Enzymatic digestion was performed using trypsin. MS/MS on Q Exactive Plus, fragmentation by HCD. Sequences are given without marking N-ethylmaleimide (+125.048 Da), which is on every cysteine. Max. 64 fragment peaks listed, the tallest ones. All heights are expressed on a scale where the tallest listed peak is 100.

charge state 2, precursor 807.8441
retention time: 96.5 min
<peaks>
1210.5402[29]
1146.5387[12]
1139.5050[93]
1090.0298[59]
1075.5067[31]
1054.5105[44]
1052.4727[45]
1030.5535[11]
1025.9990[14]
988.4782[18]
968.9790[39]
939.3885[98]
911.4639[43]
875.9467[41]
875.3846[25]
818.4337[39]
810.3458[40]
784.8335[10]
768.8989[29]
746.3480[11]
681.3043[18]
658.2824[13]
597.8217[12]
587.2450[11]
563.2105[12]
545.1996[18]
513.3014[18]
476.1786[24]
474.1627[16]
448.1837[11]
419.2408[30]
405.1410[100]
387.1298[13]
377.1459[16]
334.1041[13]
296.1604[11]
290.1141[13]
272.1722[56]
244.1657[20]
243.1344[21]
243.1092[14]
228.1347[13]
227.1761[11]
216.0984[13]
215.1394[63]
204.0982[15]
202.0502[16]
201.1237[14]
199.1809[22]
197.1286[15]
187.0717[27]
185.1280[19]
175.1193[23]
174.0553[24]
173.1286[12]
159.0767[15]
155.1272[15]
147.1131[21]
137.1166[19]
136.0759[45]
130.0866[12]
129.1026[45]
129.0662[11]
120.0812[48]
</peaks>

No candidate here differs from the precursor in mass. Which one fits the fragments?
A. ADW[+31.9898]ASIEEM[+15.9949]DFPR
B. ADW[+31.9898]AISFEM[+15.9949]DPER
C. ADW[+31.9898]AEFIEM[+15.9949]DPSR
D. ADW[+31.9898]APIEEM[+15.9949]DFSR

Pick A, ADW[+31.9898]ASIEEM[+15.9949]DFPR. Matched b and y ions per candidate: 13 for A, 7 for B, 6 for C and 6 for D.

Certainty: probable, 90%
Fragment ions:
175.12 → y(1)
272.17 → y(2)
419.24 → y(3)
681.30 → y(5)
810.35 → y(6)
939.39 → y(7)
1052.47 → y(8)
1139.51 → y(9)
1210.54 → y(10)
187.07 → b(2)
405.14 → b(3)
476.18 → b(4)
563.21 → b(5)
746.35 → y(6)-CH4SO
875.38 → y(7)-CH4SO
988.48 → y(8)-CH4SO
1075.51 → y(9)-CH4SO
1146.54 → y(10)-CH4SO
387.13 → b(3)-H2O
545.20 → b(5)-H2O
658.28 → b(6)-H2O
159.08 → a(2)
377.15 → a(3)
448.18 → a(4)
173.13 → internal SI-CO
201.12 → internal SI
215.14 → internal IE-CO
243.13 → internal IE
290.11 → internal W[+31.9898]A
334.10 → internal DW[+31.9898]
120.08 → immonium F